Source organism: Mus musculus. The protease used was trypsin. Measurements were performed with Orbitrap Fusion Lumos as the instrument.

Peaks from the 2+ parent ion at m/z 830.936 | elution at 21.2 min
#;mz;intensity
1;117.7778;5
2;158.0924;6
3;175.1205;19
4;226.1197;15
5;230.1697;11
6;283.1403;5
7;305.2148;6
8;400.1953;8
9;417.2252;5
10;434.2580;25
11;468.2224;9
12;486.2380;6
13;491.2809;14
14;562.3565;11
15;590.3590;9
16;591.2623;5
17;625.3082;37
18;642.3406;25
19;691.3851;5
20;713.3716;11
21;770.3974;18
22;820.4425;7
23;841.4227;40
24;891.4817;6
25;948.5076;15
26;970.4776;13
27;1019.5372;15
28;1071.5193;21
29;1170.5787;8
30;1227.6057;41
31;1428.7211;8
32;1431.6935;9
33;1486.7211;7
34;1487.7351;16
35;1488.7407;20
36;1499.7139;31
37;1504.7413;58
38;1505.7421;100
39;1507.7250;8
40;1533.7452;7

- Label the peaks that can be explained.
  [(175.1205, "y1 +R"), (417.2252, "y4 +GGQ"), (642.3406, "y6 +PQ"), (713.3716, "y7 +A"), (770.3974, "y8 +G"), (841.4227, "y9 +A"), (970.4776, "y10 +E"), (1071.5193, "y11 +T"), (1170.5787, "y12 +V"), (1227.6057, "y13 +G"), (434.2580, "b1 +[TMTpro]-E"), (491.2809, "b2 +G"), (691.3851, "b4 +VT"), (820.4425, "b5 +E"), (891.4817, "b6 +A"), (948.5076, "b7 +G"), (1019.5372, "b8 +A"), (1486.7211, "b13"), (158.0924, "y1-17"), (400.1953, "y4-17"), (625.3082, "y6-17"), (562.3565, "a3"), (226.1197, "PQ internal"), (283.1403, "PQG internal"), (468.2224, "PQGGQ internal"), (305.2148, "tag ion")]

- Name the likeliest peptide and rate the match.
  {"[TMTpro]-EGVTEAGAPQGGQR": "very high, 99%"}

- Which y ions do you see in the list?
  y1, y4, y6, y7, y8, y9, y10, y11, y12 and y13.

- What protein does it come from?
  Isoform 2 of Arfaptin-1 (Arfip1, G5E8V9-2), residues 58 to 71.

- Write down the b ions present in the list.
  b1, b2, b4, b5, b6, b7, b8 and b13.